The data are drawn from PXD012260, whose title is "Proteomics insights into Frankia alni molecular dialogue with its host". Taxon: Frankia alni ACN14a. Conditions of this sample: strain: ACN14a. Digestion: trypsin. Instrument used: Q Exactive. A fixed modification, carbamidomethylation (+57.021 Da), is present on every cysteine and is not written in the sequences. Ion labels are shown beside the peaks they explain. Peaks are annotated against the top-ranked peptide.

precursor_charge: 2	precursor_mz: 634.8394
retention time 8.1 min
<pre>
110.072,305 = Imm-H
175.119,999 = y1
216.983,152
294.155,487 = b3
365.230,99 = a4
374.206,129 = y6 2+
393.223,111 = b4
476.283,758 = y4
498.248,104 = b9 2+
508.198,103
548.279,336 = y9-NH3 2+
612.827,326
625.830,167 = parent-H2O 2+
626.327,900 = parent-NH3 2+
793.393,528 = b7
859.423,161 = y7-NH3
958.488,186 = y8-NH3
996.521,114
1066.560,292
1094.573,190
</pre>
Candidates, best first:
1. VGHVERDTTVR - near certain, 99%
Modifications: none
Theoretical neutral mass: 1267.6633 Da
Error: +0.7 ppm
Matched intensity: 82%
Cleavages seen: 6 of 10
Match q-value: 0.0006
Protein: ATP/GTP-binding protein (FRAAL6225, Q0RCH6)
Location: 53-63
Precursor neutral mass: 1267.664 Da